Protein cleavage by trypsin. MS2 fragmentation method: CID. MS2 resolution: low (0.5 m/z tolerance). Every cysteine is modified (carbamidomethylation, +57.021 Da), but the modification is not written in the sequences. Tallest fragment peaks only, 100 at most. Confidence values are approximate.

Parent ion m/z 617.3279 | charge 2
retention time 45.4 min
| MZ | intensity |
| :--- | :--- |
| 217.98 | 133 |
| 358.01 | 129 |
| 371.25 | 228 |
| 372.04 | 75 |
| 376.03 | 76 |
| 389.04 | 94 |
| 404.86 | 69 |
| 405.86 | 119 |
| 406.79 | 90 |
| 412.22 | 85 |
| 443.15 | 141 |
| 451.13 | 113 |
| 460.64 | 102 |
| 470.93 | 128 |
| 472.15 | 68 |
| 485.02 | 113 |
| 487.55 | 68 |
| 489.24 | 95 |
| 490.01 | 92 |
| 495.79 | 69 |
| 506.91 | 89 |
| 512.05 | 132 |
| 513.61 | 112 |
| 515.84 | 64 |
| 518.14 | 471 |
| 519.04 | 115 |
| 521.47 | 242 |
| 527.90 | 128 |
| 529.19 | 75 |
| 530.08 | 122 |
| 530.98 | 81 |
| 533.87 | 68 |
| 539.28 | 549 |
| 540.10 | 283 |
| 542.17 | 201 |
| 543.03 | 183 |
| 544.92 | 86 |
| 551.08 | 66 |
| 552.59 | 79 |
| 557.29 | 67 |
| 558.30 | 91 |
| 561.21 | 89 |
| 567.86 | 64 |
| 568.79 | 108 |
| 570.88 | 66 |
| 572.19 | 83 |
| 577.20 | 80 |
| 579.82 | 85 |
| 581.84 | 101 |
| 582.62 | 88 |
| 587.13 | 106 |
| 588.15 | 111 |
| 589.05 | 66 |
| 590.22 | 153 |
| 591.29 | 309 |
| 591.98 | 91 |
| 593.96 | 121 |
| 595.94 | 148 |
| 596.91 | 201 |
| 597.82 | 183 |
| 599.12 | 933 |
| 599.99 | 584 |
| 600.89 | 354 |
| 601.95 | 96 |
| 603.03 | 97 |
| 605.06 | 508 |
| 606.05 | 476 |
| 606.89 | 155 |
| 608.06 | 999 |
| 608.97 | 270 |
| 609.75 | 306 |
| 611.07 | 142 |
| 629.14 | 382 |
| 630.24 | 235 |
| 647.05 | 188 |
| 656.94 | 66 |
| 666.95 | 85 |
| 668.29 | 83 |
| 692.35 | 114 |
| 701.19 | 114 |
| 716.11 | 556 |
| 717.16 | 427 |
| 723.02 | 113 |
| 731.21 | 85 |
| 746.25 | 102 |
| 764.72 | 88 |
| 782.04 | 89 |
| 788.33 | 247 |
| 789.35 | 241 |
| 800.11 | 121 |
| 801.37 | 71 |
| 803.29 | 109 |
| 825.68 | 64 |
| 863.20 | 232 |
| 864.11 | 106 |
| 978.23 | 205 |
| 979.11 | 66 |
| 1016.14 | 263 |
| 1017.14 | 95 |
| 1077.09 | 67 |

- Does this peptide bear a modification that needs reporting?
  Negative.

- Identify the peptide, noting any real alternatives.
  GVVDFSSPNIAK
Reliability: confident
Lower-ranked matches: -

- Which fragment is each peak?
  precursor-H2O^2 = 608.06; y7 = 716.11; y10^2 = 539.28; b6 = 605.06; b5 = 518.14; y6 = 629.14; y8 = 863.20; y9 = 978.23; y5 = 542.17; y2 = 217.98; b5+i = 519.04; y8+i = 864.11; b6-H2O = 587.13; y9+i = 979.11

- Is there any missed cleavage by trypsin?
  It has none.

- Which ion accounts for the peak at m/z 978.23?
  m/z 978.23 is identified as y9, representing the last 9 residues (DFSSPNIAK), charge 1+.

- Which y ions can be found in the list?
  y2, y5, y6, y7, y8, y9 and y10.